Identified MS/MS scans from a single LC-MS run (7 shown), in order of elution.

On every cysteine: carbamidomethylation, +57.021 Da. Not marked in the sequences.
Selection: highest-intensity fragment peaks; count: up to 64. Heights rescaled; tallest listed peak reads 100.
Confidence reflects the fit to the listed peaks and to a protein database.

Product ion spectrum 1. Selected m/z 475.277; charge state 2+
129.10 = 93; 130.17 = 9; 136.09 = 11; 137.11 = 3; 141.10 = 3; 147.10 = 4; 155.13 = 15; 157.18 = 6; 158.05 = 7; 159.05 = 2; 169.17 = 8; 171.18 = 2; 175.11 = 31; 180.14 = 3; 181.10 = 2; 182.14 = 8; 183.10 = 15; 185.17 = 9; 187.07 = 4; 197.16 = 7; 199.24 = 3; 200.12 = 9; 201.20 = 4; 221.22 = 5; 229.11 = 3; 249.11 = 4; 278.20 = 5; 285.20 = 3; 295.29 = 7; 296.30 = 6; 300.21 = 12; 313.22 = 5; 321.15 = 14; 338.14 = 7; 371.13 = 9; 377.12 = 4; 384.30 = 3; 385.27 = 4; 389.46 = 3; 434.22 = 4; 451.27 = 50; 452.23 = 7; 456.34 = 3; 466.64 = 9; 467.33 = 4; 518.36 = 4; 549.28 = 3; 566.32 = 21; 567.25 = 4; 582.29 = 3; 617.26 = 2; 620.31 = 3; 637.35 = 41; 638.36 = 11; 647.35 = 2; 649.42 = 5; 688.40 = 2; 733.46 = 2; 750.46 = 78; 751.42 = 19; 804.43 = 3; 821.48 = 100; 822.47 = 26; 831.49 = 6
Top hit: KALADIYR
ID confidence: 0.99
Other candidates: none
Bond coverage: 7 of 7; Protein match: Nitroreductase (MSMEI_1596, I7G631); Taxon: Mycolicibacterium smegmatis
Peaks accounted for:
129.10 = 93 [?]; 130.17 = 9 [?]; 136.09 = 11 [imm. Y]; 137.11 = 3 [?]; 141.10 = 3 [?]; 147.10 = 4 [?]; 155.13 = 15 [?]; 157.18 = 6 [y1-18]; 158.05 = 7 [?]; 159.05 = 2 [?]; 169.17 = 8 [?]; 171.18 = 2 [?]; 175.11 = 31 [y1]; 180.14 = 3 [?]; 181.10 = 2 [?]; 182.14 = 8 [b2-18]; 183.10 = 15 [b2-17]; 185.17 = 9 [?]; 187.07 = 4 [?]; 197.16 = 7 [?]; 199.24 = 3 [?]; 200.12 = 9 [b2]; 201.20 = 4 [?]; 221.22 = 5 [?]; 229.11 = 3 [?]; 249.11 = 4 [?]; 278.20 = 5 [?]; 285.20 = 3 [a3]; 295.29 = 7 [b3-18]; 296.30 = 6 [?]; 300.21 = 12 [?]; 313.22 = 5 [b3]; 321.15 = 14 [y2-17]; 338.14 = 7 [y2]; 371.13 = 9 [?]; 377.12 = 4 [?]; 384.30 = 3 [b4]; 385.27 = 4 [?]; 389.46 = 3 [?]; 434.22 = 4 [y3-17]; 451.27 = 50 [y3]; 452.23 = 7 [y3 13C]; 456.34 = 3 [?]; 466.64 = 9 [?]; 467.33 = 4 [?]; 518.36 = 4 [?]; 549.28 = 3 [y4-17]; 566.32 = 21 [y4]; 567.25 = 4 [y4 13C]; 582.29 = 3 [?]; 617.26 = 2 [?]; 620.31 = 3 [y5-17]; 637.35 = 41 [y5]; 638.36 = 11 [y5 13C]; 647.35 = 2 [?]; 649.42 = 5 [?]; 688.40 = 2 [?]; 733.46 = 2 [y6-17]; 750.46 = 78 [y6]; 751.42 = 19 [y6 13C]; 804.43 = 3 [y7-17]; 821.48 = 100 [y7]; 822.47 = 26 [y7 13C]; 831.49 = 6 [?]

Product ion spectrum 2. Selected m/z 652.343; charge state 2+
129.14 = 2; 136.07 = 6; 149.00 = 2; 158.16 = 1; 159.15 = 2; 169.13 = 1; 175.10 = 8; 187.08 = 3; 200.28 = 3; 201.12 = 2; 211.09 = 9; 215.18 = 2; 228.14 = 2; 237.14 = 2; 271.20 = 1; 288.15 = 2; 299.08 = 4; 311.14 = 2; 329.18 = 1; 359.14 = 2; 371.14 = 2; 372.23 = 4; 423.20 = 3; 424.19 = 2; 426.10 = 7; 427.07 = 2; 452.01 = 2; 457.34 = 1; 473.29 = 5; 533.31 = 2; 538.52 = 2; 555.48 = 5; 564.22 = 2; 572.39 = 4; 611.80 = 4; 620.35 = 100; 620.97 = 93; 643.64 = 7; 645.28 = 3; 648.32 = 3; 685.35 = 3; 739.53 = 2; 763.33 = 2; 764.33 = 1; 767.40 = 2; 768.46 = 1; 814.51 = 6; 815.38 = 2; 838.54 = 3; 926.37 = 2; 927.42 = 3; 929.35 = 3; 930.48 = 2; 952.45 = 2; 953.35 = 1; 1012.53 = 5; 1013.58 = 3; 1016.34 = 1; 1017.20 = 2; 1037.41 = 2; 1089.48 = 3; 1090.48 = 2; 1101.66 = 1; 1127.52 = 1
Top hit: ARM[+15.9949]DELVANLR
ID confidence: 0.90
Other candidates: none
Bond coverage: 8 of 10; Protein match: PgPepO oligopeptidase Metallo peptidase MEROPS family M13 (MSMEI_0227, I7FCS2); Taxon: Mycolicibacterium smegmatis
Peaks accounted for:
129.14 = 2 [?]; 136.07 = 6 [?]; 149.00 = 2 [?]; 158.16 = 1 [?]; 159.15 = 2 [?]; 169.13 = 1 [?]; 175.10 = 8 [y1]; 187.08 = 3 [?]; 200.28 = 3 [a2]; 201.12 = 2 [?]; 211.09 = 9 [b2-17]; 215.18 = 2 [?]; 228.14 = 2 [b2]; 237.14 = 2 [?]; 271.20 = 1 [?]; 288.15 = 2 [y2]; 299.08 = 4 [?]; 311.14 = 2 [?]; 329.18 = 1 [?]; 359.14 = 2 [?]; 371.14 = 2 [?]; 372.23 = 4 [?]; 423.20 = 3 [?]; 424.19 = 2 [?]; 426.10 = 7 [?]; 427.07 = 2 [?]; 452.01 = 2 [?]; 457.34 = 1 [?]; 473.29 = 5 [y4]; 533.31 = 2 [?]; 538.52 = 2 [?]; 555.48 = 5 [?]; 564.22 = 2 [?]; 572.39 = 4 [y5]; 611.80 = 4 [?]; 620.35 = 100 [?]; 620.97 = 93 [?]; 643.64 = 7 [?]; 645.28 = 3 [?]; 648.32 = 3 [?]; 685.35 = 3 [y6]; 739.53 = 2 [?]; 763.33 = 2 [?]; 764.33 = 1 [?]; 767.40 = 2 [?]; 768.46 = 1 [?]; 814.51 = 6 [y7]; 815.38 = 2 [y7 13C]; 838.54 = 3 [?]; 926.37 = 2 [?]; 927.42 = 3 [?]; 929.35 = 3 [y8]; 930.48 = 2 [?]; 952.45 = 2 [?]; 953.35 = 1 [?]; 1012.53 = 5 [?]; 1013.58 = 3 [?]; 1016.34 = 1 [?]; 1017.20 = 2 [?]; 1037.41 = 2 [?]; 1089.48 = 3 [?]; 1090.48 = 2 [?]; 1101.66 = 1 [?]; 1127.52 = 1 [?]

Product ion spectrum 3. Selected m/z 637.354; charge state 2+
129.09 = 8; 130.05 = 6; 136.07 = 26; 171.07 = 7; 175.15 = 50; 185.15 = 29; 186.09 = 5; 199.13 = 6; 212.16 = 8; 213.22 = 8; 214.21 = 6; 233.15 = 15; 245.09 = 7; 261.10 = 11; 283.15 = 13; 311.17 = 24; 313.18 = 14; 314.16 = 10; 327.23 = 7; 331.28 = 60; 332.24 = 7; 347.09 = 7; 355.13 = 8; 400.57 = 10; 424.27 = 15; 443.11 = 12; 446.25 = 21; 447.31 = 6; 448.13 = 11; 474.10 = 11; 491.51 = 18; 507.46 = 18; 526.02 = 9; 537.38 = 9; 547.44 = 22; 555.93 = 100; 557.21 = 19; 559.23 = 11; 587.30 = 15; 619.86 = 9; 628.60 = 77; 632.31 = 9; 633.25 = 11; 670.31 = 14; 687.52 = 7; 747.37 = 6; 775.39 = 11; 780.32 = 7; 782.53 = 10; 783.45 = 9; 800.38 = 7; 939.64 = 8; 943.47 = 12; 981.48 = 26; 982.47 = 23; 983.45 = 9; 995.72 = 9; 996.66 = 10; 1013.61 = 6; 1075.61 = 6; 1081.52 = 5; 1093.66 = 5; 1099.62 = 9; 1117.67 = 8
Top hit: YPGGVLIAGDRR
ID confidence: 0.99
Other candidates: none
Bond coverage: 7 of 11; Protein match: Proteasome subunit beta (prcB, A0QZ47); Taxon: Mycolicibacterium smegmatis
Peaks accounted for:
129.09 = 8 [?]; 130.05 = 6 [?]; 136.07 = 26 [?]; 171.07 = 7 [?]; 175.15 = 50 [y1]; 185.15 = 29 [?]; 186.09 = 5 [?]; 199.13 = 6 [?]; 212.16 = 8 [?]; 213.22 = 8 [?]; 214.21 = 6 [?]; 233.15 = 15 [a2]; 245.09 = 7 [?]; 261.10 = 11 [b2]; 283.15 = 13 [?]; 311.17 = 24 [?]; 313.18 = 14 [y2-18]; 314.16 = 10 [?]; 327.23 = 7 [?]; 331.28 = 60 [y2]; 332.24 = 7 [?]; 347.09 = 7 [a4]; 355.13 = 8 [?]; 400.57 = 10 [?]; 424.27 = 15 [?]; 443.11 = 12 [?]; 446.25 = 21 [y3]; 447.31 = 6 [y3 13C]; 448.13 = 11 [?]; 474.10 = 11 [b5]; 491.51 = 18 [?]; 507.46 = 18 [y10^2]; 526.02 = 9 [?]; 537.38 = 9 [?]; 547.44 = 22 [?]; 555.93 = 100 [y11^2]; 557.21 = 19 [y5-17]; 559.23 = 11 [?]; 587.30 = 15 [b6]; 619.86 = 9 [?]; 628.60 = 77 [parent-18^2]; 632.31 = 9 [?]; 633.25 = 11 [?]; 670.31 = 14 [y6-17]; 687.52 = 7 [y6]; 747.37 = 6 [?]; 775.39 = 11 [?]; 780.32 = 7 [?]; 782.53 = 10 [?]; 783.45 = 9 [?]; 800.38 = 7 [?]; 939.64 = 8 [?]; 943.47 = 12 [b10]; 981.48 = 26 [?]; 982.47 = 23 [?]; 983.45 = 9 [?]; 995.72 = 9 [?]; 996.66 = 10 [?]; 1013.61 = 6 [y10]; 1075.61 = 6 [?]; 1081.52 = 5 [b11-18]; 1093.66 = 5 [y11-17]; 1099.62 = 9 [b11]; 1117.67 = 8 [?]

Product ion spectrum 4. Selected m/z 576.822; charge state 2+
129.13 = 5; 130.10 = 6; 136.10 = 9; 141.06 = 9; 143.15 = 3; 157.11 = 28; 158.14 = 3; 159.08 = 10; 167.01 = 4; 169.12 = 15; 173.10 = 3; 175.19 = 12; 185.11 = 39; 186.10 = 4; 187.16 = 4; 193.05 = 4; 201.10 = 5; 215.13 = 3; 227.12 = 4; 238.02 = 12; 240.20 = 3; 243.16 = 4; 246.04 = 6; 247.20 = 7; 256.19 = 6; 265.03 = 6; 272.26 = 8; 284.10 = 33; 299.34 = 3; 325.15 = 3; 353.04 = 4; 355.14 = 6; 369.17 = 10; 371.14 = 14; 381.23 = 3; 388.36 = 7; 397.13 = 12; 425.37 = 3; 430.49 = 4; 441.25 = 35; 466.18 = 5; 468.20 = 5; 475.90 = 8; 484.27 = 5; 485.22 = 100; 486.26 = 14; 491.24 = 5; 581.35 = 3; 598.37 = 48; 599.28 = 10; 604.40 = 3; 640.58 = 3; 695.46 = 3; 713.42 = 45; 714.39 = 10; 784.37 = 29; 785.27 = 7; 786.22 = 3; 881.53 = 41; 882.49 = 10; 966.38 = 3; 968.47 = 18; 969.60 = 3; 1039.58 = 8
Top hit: LASPADLPAAAR
ID confidence: 0.99
Other candidates: none
Bond coverage: 10 of 11; Protein match: 3-isopropylmalate dehydratase large subunit (leuC, A0QUY9); Taxon: Mycolicibacterium smegmatis
Peaks accounted for:
129.13 = 5 [?]; 130.10 = 6 [?]; 136.10 = 9 [?]; 141.06 = 9 [?]; 143.15 = 3 [?]; 157.11 = 28 [a2 or y1-18]; 158.14 = 3 [?]; 159.08 = 10 [?]; 167.01 = 4 [b2-18]; 169.12 = 15 [?]; 173.10 = 3 [?]; 175.19 = 12 [y1]; 185.11 = 39 [b2]; 186.10 = 4 [?]; 187.16 = 4 [?]; 193.05 = 4 [?]; 201.10 = 5 [?]; 215.13 = 3 [?]; 227.12 = 4 [?]; 238.02 = 12 [?]; 240.20 = 3 [?]; 243.16 = 4 [?]; 246.04 = 6 [y2]; 247.20 = 7 [?]; 256.19 = 6 [?]; 265.03 = 6 [?]; 272.26 = 8 [b3]; 284.10 = 33 [?]; 299.34 = 3 [?]; 325.15 = 3 [?]; 353.04 = 4 [?]; 355.14 = 6 [?]; 369.17 = 10 [b4]; 371.14 = 14 [y4-17]; 381.23 = 3 [?]; 388.36 = 7 [y4]; 397.13 = 12 [?]; 425.37 = 3 [?]; 430.49 = 4 [?]; 441.25 = 35 [y9^2]; 466.18 = 5 [?]; 468.20 = 5 [y5-17]; 475.90 = 8 [y10-18^2]; 484.27 = 5 [?]; 485.22 = 100 [y5]; 486.26 = 14 [y5 13C]; 491.24 = 5 [?]; 581.35 = 3 [y6-17]; 598.37 = 48 [y6]; 599.28 = 10 [y6 13C]; 604.40 = 3 [?]; 640.58 = 3 [?]; 695.46 = 3 [y7-18]; 713.42 = 45 [y7]; 714.39 = 10 [y7 13C]; 784.37 = 29 [y8]; 785.27 = 7 [y8 13C]; 786.22 = 3 [?]; 881.53 = 41 [y9]; 882.49 = 10 [y9 13C]; 966.38 = 3 [?]; 968.47 = 18 [y10]; 969.60 = 3 [y10 13C]; 1039.58 = 8 [y11]

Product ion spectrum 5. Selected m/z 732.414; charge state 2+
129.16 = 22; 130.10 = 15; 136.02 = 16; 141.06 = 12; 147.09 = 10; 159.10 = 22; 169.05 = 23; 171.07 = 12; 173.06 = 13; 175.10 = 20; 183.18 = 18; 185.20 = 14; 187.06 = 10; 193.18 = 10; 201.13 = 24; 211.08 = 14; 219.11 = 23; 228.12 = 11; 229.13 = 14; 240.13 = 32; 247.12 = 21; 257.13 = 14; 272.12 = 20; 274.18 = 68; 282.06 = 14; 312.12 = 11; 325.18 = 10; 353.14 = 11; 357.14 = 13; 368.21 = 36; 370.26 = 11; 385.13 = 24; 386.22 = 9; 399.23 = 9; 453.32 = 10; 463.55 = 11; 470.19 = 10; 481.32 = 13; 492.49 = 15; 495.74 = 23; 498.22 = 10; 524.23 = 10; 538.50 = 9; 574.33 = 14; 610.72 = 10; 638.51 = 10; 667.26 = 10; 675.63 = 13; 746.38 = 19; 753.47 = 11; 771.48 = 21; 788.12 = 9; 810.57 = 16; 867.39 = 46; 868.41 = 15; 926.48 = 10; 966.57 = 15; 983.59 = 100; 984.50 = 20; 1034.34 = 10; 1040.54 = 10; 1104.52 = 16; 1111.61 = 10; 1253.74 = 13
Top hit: IPAAQPDVAVLDVR
ID confidence: 0.99
Other candidates: none
Bond coverage: 7 of 13; Protein match: Two component transcriptional regulatory protein devr (MSMEG_5244, A0R2V2); Taxon: Mycolicibacterium smegmatis
Peaks accounted for:
129.16 = 22 [?]; 130.10 = 15 [?]; 136.02 = 16 [?]; 141.06 = 12 [?]; 147.09 = 10 [?]; 159.10 = 22 [?]; 169.05 = 23 [?]; 171.07 = 12 [?]; 173.06 = 13 [?]; 175.10 = 20 [y1]; 183.18 = 18 [a2]; 185.20 = 14 [?]; 187.06 = 10 [?]; 193.18 = 10 [b2-18]; 201.13 = 24 [?]; 211.08 = 14 [b2]; 219.11 = 23 [?]; 228.12 = 11 [?]; 229.13 = 14 [?]; 240.13 = 32 [?]; 247.12 = 21 [?]; 257.13 = 14 [y2-17]; 272.12 = 20 [?]; 274.18 = 68 [y2]; 282.06 = 14 [b3]; 312.12 = 11 [?]; 325.18 = 10 [a4]; 353.14 = 11 [b4]; 357.14 = 13 [?]; 368.21 = 36 [?]; 370.26 = 11 [?]; 385.13 = 24 [?]; 386.22 = 9 [?]; 399.23 = 9 [?]; 453.32 = 10 [a5]; 463.55 = 11 [?]; 470.19 = 10 [?]; 481.32 = 13 [b5]; 492.49 = 15 [y9^2]; 495.74 = 23 [?]; 498.22 = 10 [?]; 524.23 = 10 [?]; 538.50 = 9 [?]; 574.33 = 14 [?]; 610.72 = 10 [?]; 638.51 = 10 [?]; 667.26 = 10 [?]; 675.63 = 13 [?]; 746.38 = 19 [?]; 753.47 = 11 [y7-18]; 771.48 = 21 [y7]; 788.12 = 9 [?]; 810.57 = 16 [?]; 867.39 = 46 [?]; 868.41 = 15 [?]; 926.48 = 10 [?]; 966.57 = 15 [y9-17]; 983.59 = 100 [y9]; 984.50 = 20 [y9 13C]; 1034.34 = 10 [?]; 1040.54 = 10 [?]; 1104.52 = 16 [?]; 1111.61 = 10 [y10]; 1253.74 = 13 [y12]

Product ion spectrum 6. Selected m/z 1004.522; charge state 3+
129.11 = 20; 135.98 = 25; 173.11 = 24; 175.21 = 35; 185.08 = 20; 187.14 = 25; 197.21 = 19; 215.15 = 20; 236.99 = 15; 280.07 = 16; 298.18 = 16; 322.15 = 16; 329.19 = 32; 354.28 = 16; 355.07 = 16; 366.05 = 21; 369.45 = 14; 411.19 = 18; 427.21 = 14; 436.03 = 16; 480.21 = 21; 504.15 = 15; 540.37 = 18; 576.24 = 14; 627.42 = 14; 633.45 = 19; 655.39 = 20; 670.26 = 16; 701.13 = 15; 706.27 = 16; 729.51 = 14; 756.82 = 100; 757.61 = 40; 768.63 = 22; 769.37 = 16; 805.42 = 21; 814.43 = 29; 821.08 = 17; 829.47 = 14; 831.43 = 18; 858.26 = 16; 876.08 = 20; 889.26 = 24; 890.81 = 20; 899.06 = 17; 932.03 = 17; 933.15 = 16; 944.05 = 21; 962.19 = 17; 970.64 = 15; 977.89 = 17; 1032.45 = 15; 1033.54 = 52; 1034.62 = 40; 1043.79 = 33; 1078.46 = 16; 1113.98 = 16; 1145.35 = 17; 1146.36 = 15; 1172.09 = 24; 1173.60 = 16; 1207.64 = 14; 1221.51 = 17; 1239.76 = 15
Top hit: ITTAGPGAQEFVLVDPGGMHHQLGVGLPGR
ID confidence: 0.90
Other candidates: none
Bond coverage: 10 of 29; Protein match: UDP-N-acetylmuramoyl-L-alanyl-D-glutamate--2,6-diaminopimelate ligase (murE, A0R021); Taxon: Mycolicibacterium smegmatis
Peaks accounted for:
129.11 = 20 [?]; 135.98 = 25 [?]; 173.11 = 24 [?]; 175.21 = 35 [y1]; 185.08 = 20 [?]; 187.14 = 25 [a2]; 197.21 = 19 [b2-18]; 215.15 = 20 [b2]; 236.99 = 15 [?]; 280.07 = 16 [?]; 298.18 = 16 [b3-18]; 322.15 = 16 [?]; 329.19 = 32 [y3]; 354.28 = 16 [?]; 355.07 = 16 [?]; 366.05 = 21 [?]; 369.45 = 14 [?]; 411.19 = 18 [?]; 427.21 = 14 [?]; 436.03 = 16 [?]; 480.21 = 21 [?]; 504.15 = 15 [?]; 540.37 = 18 [?]; 576.24 = 14 [?]; 627.42 = 14 [?]; 633.45 = 19 [?]; 655.39 = 20 [y7]; 670.26 = 16 [?]; 701.13 = 15 [?]; 706.27 = 16 [?]; 729.51 = 14 [?]; 756.82 = 100 [y15^2]; 757.61 = 40 [?]; 768.63 = 22 [?]; 769.37 = 16 [?]; 805.42 = 21 [?]; 814.43 = 29 [y16^2]; 821.08 = 17 [?]; 829.47 = 14 [?]; 831.43 = 18 [?]; 858.26 = 16 [?]; 876.08 = 20 [y26^3]; 889.26 = 24 [?]; 890.81 = 20 [?]; 899.06 = 17 [?]; 932.03 = 17 [?]; 933.15 = 16 [?]; 944.05 = 21 [?]; 962.19 = 17 [?]; 970.64 = 15 [?]; 977.89 = 17 [?]; 1032.45 = 15 [?]; 1033.54 = 52 [y10]; 1034.62 = 40 [y10 13C]; 1043.79 = 33 [y20^2]; 1078.46 = 16 [?]; 1113.98 = 16 [?]; 1145.35 = 17 [?]; 1146.36 = 15 [?]; 1172.09 = 24 [y22^2]; 1173.60 = 16 [?]; 1207.64 = 14 [y23^2 or b24^2]; 1221.51 = 17 [?]; 1239.76 = 15 [?]

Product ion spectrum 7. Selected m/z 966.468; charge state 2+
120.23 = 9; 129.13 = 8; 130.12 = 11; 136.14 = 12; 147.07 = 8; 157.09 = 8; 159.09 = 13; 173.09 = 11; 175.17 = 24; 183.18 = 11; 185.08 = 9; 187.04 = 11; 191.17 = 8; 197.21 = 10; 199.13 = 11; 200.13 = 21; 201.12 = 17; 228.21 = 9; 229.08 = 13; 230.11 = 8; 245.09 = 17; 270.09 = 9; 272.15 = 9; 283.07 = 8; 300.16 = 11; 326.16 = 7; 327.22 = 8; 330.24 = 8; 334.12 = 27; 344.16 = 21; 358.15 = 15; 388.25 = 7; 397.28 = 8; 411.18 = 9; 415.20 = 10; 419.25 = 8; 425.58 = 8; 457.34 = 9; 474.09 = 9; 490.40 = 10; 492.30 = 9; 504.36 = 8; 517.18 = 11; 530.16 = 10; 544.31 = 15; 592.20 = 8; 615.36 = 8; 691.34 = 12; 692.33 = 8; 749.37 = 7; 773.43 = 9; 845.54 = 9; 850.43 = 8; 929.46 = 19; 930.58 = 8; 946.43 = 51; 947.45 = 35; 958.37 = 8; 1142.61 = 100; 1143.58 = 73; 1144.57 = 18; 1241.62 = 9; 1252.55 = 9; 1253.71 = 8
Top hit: FADLDEVPVPPNWGGYR
ID confidence: 0.90
Other candidates: none
Bond coverage: 5 of 16; Protein match: Pyridoxine/pyridoxamine 5'-phosphate oxidase (pdxH, A0R420); Taxon: Mycolicibacterium smegmatis
Peaks accounted for:
120.23 = 9 [?]; 129.13 = 8 [?]; 130.12 = 11 [?]; 136.14 = 12 [imm. Y]; 147.07 = 8 [?]; 157.09 = 8 [y1-18]; 159.09 = 13 [imm. W]; 173.09 = 11 [?]; 175.17 = 24 [y1]; 183.18 = 11 [?]; 185.08 = 9 [?]; 187.04 = 11 [?]; 191.17 = 8 [a2]; 197.21 = 10 [?]; 199.13 = 11 [?]; 200.13 = 21 [?]; 201.12 = 17 [?]; 228.21 = 9 [?]; 229.08 = 13 [?]; 230.11 = 8 [?]; 245.09 = 17 [?]; 270.09 = 9 [?]; 272.15 = 9 [?]; 283.07 = 8 [?]; 300.16 = 11 [?]; 326.16 = 7 [?]; 327.22 = 8 [?]; 330.24 = 8 [?]; 334.12 = 27 [b3]; 344.16 = 21 [?]; 358.15 = 15 [?]; 388.25 = 7 [?]; 397.28 = 8 [?]; 411.18 = 9 [?]; 415.20 = 10 [?]; 419.25 = 8 [a4]; 425.58 = 8 [?]; 457.34 = 9 [?]; 474.09 = 9 [?]; 490.40 = 10 [?]; 492.30 = 9 [?]; 504.36 = 8 [?]; 517.18 = 11 [?]; 530.16 = 10 [?]; 544.31 = 15 [b5-18]; 592.20 = 8 [?]; 615.36 = 8 [?]; 691.34 = 12 [b6]; 692.33 = 8 [?]; 749.37 = 7 [?]; 773.43 = 9 [?]; 845.54 = 9 [?]; 850.43 = 8 [?]; 929.46 = 19 [y8-17]; 930.58 = 8 [y8-17 13C]; 946.43 = 51 [y8]; 947.45 = 35 [y8 13C]; 958.37 = 8 [?]; 1142.61 = 100 [y10]; 1143.58 = 73 [y10 13C]; 1144.57 = 18 [?]; 1241.62 = 9 [y11]; 1252.55 = 9 [?]; 1253.71 = 8 [?]

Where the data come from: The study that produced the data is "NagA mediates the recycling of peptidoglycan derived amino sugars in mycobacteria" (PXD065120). Taxon: Mycolicibacterium smegmatis. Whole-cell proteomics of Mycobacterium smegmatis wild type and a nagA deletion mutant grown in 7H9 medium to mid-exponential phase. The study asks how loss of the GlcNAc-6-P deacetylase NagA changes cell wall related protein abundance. enzyme=trypsin. The mass spectrometer was Orbitrap Fusion. The fragment scans are low resolution (about ±0.5 m/z).